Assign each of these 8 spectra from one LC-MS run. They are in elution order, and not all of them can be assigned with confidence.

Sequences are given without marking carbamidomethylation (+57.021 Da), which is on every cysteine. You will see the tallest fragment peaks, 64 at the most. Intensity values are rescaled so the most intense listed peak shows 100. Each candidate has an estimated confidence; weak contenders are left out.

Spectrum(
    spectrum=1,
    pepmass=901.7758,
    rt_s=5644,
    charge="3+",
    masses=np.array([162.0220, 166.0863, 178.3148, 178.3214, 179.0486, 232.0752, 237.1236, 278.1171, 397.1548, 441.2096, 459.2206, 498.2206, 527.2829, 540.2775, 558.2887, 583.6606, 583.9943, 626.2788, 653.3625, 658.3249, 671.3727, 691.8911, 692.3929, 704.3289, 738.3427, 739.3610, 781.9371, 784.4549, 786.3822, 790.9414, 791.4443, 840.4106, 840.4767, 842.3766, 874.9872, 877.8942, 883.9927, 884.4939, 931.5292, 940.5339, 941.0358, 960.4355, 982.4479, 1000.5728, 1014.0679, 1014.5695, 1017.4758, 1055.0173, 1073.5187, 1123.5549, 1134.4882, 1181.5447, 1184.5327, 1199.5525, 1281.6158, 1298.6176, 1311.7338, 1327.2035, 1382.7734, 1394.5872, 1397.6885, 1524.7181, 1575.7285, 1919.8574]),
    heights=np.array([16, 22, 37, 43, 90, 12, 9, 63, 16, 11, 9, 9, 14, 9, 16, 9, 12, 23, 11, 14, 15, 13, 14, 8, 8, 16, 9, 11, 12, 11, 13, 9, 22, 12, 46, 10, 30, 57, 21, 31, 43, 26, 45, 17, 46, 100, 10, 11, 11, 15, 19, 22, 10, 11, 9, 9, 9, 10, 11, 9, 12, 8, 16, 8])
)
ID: AATSQVLLPSKDVMQGTDEHVCKW at M+3
Confidence: 0.50
Next best: AATSQVLLPSKDVMQ[+0.9840]GTDEHVCKW at M+2 0.10
Peak identities for the first candidate:
- b5-H2O, 441.21
- b5, 459.22
- b6-H2O, 540.28
- b6, 558.29
- b7-H2O, 653.36
- b7, 671.37
- b8, 784.45
- b20++, 1055.02

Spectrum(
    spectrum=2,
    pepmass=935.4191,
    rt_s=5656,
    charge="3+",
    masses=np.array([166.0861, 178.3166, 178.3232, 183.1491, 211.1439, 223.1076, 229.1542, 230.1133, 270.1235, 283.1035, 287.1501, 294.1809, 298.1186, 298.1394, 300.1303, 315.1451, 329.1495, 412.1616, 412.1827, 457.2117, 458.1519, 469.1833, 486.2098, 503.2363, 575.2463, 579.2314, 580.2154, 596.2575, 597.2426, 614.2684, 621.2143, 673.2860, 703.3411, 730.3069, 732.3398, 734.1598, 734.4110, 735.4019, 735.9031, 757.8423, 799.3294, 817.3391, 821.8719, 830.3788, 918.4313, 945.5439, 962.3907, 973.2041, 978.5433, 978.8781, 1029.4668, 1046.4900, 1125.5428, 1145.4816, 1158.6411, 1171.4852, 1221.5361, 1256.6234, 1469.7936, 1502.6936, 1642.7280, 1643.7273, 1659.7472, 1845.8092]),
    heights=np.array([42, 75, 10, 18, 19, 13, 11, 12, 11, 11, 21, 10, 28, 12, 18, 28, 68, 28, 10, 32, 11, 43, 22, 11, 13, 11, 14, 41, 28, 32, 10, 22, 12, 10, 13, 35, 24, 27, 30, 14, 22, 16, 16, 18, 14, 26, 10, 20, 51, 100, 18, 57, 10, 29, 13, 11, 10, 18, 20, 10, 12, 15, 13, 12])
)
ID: QWNGQPAENYKNTQPIMNTN[+0.9840]GSYF at M+1
Confidence: 0.75
Next best: QWNGQPAENYKNTQPIMN[+0.9840]TNGSYF at M+1 0.15
Peak identities for the first candidate:
- y1, 166.09
- a2, 287.15
- b2-NH3, 298.12
- internal PAE, 298.14
- internal NGQ, 300.13
- b2, 315.15
- y2, 329.15
- b3-NH3, 412.16
- internal PAEN, 412.18
- b4-NH3, 469.18
- b4, 486.21
- internal PAENY, 575.25
- b5-H2O, 596.26
- b5-NH3, 597.24
- b5, 614.27
- internal PAENYK, 703.34
- b13-NH3++, 757.84
- b14-NH3++, 821.87
- b14++, 830.38
- b10-NH3, 1171.49
- b14-NH3, 1642.73
- b14-NH3 M+1, 1643.73
- b14, 1659.75

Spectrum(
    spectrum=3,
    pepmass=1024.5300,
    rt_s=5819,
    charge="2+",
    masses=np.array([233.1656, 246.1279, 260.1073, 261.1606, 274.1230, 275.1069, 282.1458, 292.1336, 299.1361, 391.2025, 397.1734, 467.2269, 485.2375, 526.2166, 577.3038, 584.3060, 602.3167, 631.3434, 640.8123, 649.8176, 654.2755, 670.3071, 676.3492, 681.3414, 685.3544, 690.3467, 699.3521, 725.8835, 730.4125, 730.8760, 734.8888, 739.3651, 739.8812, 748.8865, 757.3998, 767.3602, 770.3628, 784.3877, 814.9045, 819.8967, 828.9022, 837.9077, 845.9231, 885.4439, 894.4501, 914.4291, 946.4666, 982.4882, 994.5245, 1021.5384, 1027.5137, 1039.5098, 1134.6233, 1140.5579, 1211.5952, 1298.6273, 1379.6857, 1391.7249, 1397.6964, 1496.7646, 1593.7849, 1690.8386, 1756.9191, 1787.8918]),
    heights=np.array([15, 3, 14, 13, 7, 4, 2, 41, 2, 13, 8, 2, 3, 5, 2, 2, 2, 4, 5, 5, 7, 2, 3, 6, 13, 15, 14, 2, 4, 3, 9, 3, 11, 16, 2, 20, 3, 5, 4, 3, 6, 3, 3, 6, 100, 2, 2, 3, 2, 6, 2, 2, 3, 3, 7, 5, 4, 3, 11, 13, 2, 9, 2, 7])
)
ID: IFPPSDEQLKSGTASVVCL
Confidence: 0.90
Next best: none
Molecular formula: C90H146N22O30S; Matched intensity: 54%
Peak identities:
- a2, 233.17
- internal VC, 260.11
- b2, 261.16
- y2-H2O, 274.12
- internal PPS, 282.15
- y2, 292.13
- y3, 391.20
- internal PPSD, 397.17
- internal PPSDE, 526.22
- y5, 577.30
- internal PPSDEQ, 654.28
- internal PSDEQL, 670.31
- y16++, 845.92
- y17-H2O++, 885.44
- y17++, 894.45
- b8, 914.43
- y10, 1021.54
- b9, 1027.51
- y11, 1134.62
- y13, 1391.72
- y15, 1593.78
- y16, 1690.84
- b17, 1756.92
- y17, 1787.89

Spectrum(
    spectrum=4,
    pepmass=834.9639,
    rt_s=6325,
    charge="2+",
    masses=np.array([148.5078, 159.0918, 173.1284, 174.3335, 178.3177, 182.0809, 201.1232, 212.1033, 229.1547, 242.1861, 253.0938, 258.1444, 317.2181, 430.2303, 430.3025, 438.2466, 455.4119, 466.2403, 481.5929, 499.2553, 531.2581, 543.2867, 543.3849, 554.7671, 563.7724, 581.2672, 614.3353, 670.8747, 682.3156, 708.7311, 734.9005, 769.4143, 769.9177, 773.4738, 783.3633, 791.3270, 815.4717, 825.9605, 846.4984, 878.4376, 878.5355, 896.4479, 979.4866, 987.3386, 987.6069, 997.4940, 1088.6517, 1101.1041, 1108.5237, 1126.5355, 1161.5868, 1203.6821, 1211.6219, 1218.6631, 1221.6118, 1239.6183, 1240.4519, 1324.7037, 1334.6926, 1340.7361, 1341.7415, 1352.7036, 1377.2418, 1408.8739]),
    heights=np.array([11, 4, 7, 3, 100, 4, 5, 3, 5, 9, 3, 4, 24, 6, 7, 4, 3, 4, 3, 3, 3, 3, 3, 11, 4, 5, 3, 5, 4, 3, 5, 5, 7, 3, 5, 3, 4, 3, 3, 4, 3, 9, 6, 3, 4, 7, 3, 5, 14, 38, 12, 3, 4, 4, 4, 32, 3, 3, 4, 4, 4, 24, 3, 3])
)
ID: SLGAHN[+0.9840]TTLTEILKGL
Confidence: 0.99
Next best: none
Molecular formula: C73H125N19O25; Matched intensity: 60%; Protein's organism: Homo sapiens
Peak identities:
- a2, 173.13
- b2, 201.12
- internal LK, 242.19
- internal HN[+0.9840], 253.09
- b3, 258.14
- y3, 317.22
- y4, 430.30
- a5, 438.25
- b5, 466.24
- b10++, 499.26
- y5, 543.38
- b11-H2O++, 554.77
- b11++, 563.77
- b6, 581.27
- y12++, 670.87
- b7, 682.32
- y14++, 734.90
- b15++, 769.41
- b15++ M+1, 769.92
- y7, 773.47
- b8, 783.36
- precursor-H2O++, 825.96
- b9-H2O, 878.44
- b9, 896.45
- b10-H2O, 979.49
- y9, 987.61
- b10, 997.49
- y10, 1088.65
- b11-H2O, 1108.52
- b11, 1126.54
- y11, 1203.68
- a12, 1211.62
- b12-H2O, 1221.61
- b12, 1239.62
- a13, 1324.70
- b13-H2O, 1334.69
- y12, 1340.74
- y12 M+1, 1341.74
- b13, 1352.70

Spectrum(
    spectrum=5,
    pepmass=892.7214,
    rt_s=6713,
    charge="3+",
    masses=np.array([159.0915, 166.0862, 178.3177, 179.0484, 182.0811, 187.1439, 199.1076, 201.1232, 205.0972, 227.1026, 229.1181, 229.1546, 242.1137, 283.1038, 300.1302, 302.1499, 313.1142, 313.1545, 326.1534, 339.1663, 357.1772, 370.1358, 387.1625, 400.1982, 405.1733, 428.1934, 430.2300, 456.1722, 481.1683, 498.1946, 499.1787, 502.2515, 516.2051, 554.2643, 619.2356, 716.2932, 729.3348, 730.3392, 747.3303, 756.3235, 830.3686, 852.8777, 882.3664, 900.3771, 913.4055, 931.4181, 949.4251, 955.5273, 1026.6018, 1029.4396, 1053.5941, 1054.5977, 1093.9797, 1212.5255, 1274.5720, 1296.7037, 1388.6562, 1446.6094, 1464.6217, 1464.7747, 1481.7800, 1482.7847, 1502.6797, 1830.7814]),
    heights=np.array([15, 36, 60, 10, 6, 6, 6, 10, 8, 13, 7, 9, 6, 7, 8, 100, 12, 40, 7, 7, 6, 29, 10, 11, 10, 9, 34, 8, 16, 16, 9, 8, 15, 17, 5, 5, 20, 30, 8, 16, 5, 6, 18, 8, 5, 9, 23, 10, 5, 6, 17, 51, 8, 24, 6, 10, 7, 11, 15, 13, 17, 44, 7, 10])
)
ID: ESNGQPEN[+0.9840]NYKTTPPMLDSDGSFF
Confidence: 0.30
Next best: ESNGQPENN[+0.9840]YKTTPPMLDSDGSFF 0.30
Peak identities for the first candidate:
- y1, 166.09
- internal NGQ, 300.13
- b3-H2O, 313.11
- y2, 313.15
- internal PPM, 326.15
- b4-H2O, 370.14
- internal SNGQ, 387.16
- internal PEN[+0.9840]N, 456.17
- b5-H2O, 498.19
- b5-NH3, 499.18
- b5, 516.21
- internal PPMLD, 554.26
- internal PEN[+0.9840]NY, 619.24
- internal PEN[+0.9840]NYK, 747.33
- y11, 1212.53
- b13-H2O, 1446.61
- b13, 1464.62

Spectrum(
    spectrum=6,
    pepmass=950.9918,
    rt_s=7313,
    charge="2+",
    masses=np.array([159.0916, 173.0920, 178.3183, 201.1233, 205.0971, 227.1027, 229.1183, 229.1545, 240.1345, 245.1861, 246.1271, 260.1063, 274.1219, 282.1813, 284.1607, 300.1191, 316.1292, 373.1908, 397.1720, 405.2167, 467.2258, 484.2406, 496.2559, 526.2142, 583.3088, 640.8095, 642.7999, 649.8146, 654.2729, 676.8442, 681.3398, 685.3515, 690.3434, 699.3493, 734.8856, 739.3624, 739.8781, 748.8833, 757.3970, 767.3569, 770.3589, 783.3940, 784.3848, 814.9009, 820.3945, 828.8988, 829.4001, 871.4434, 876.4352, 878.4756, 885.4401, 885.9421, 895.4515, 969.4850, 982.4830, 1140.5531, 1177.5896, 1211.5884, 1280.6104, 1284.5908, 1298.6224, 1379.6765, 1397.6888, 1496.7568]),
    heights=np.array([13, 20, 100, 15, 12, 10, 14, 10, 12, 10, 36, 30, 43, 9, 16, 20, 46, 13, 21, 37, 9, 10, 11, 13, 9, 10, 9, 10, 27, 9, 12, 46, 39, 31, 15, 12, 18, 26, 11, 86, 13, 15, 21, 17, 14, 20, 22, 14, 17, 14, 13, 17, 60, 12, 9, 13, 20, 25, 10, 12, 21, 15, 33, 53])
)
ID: PPSDEQLKSGTASVVCLL
Confidence: 0.99
Next best: none
Molecular formula: C81H137N21O29S; Matched intensity: 60%
Peak identities:
- internal TA, 173.09
- y2, 245.19
- internal CL-CO, 246.13
- internal VC, 260.11
- internal CL, 274.12
- internal PSD, 300.12
- internal VCL, 373.19
- b4, 397.17
- y3, 405.22
- b5, 526.21
- b13-H2O++, 640.81
- b13++, 649.81
- b6, 654.27
- b14-H2O++, 690.34
- b14++, 699.35
- a7, 739.36
- b15-H2O++, 739.88
- b15++, 748.88
- b7, 767.36
- b16++, 828.90
- b16++ M+1, 829.40
- b17-H2O++, 876.44
- b17++, 885.44
- b17++ M+1, 885.94
- b8, 895.45
- b9, 982.48
- b11, 1140.55
- b12, 1211.59
- b13-H2O, 1280.61
- b13, 1298.62
- b14-H2O, 1379.68
- b14, 1397.69
- b15, 1496.76

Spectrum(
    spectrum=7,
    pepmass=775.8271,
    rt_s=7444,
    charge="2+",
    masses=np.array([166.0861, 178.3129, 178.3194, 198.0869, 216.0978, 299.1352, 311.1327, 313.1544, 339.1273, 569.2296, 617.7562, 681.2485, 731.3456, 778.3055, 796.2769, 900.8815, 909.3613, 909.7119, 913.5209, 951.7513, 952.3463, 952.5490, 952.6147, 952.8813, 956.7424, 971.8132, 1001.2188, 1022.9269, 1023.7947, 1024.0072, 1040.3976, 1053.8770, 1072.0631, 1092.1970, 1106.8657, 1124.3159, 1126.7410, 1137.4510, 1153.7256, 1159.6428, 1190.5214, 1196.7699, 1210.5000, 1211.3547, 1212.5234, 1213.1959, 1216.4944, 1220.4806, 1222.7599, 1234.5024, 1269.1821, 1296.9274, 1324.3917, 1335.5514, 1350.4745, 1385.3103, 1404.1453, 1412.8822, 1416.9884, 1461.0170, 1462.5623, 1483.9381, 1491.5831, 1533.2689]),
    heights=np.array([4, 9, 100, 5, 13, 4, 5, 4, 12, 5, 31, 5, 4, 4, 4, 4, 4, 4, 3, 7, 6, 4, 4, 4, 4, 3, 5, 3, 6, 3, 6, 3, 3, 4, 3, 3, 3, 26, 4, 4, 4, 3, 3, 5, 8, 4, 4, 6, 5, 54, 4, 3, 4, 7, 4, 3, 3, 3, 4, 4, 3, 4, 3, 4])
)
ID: NTTPPMLDSDGSFF with a sodium ion in place of a proton (+21.982 Da); the site is not settled
Confidence: 0.90
Next best: none
Protein's organism: Homo sapiens
Peak identities:
- y1, 166.09
- b2-H2O, 198.09
- b2, 216.10
- b3-H2O, 299.14
- y2, 313.15
- y6, 681.25
- y7, 796.28
- y8, 909.36
- y9, 1040.40
- y10, 1137.45
- y11-H2O, 1216.49
- b12-H2O, 1220.48
- y11, 1234.50
- y12, 1335.55

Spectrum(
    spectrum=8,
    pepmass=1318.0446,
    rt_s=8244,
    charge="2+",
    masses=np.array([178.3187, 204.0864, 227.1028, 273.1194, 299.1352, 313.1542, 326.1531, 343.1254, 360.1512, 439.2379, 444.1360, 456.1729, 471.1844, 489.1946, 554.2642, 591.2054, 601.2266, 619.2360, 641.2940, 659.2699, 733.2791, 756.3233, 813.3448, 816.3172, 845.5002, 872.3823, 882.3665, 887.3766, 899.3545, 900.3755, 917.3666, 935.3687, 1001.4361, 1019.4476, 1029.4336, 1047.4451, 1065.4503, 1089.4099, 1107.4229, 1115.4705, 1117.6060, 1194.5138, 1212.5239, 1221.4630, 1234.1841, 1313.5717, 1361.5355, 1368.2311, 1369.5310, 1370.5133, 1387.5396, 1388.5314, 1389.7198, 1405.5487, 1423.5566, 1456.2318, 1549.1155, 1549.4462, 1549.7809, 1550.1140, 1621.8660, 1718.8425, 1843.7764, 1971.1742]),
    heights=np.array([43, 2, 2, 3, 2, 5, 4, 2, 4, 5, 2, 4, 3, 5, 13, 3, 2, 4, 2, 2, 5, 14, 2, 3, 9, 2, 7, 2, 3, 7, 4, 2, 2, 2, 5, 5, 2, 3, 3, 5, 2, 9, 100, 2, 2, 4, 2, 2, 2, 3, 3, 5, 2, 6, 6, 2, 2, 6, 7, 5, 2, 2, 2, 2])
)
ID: ESSGQPEN[+0.9840]NYNTTPPMLDSDGSFF
Confidence: 0.50
Next best: ESSGQPENN[+0.9840]YNTTPPMLDSDGSFF 0.35
Protein's organism: Homo sapiens
Peak identities for the first candidate:
- internal PE, 227.10
- internal SGQ, 273.12
- y2, 313.15
- internal PPM, 326.15
- b4-H2O, 343.13
- internal SSGQ, 360.15
- internal PPML, 439.24
- internal PEN[+0.9840]N, 456.17
- b5-H2O, 471.18
- b5, 489.19
- internal PPMLD, 554.26
- internal PEN[+0.9840]NY, 619.24
- internal PPMLDS, 641.29
- y6, 659.27
- internal PEN[+0.9840]NYN, 733.28
- y8, 887.38
- b10-H2O, 1089.41
- b10, 1107.42
- y10, 1115.47
- y11-H2O, 1194.51
- y11, 1212.52
- b11, 1221.46
- y12, 1313.57
- b13-H2O, 1405.55
- b13, 1423.56
- b17-H2O, 1843.78

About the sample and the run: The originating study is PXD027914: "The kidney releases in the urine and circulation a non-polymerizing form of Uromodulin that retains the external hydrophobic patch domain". Sample source (organism): Homo sapiens. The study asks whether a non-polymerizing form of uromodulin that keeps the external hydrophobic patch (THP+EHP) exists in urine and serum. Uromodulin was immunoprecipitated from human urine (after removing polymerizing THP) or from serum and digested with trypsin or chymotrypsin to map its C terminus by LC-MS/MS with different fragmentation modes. Sample details: method: Orbitrap Fusion Lumos, chymotrypsin digest, EThcD. Enzyme used for proteolysis: chymotrypsin. For these spectra the fragmentation method was HCD.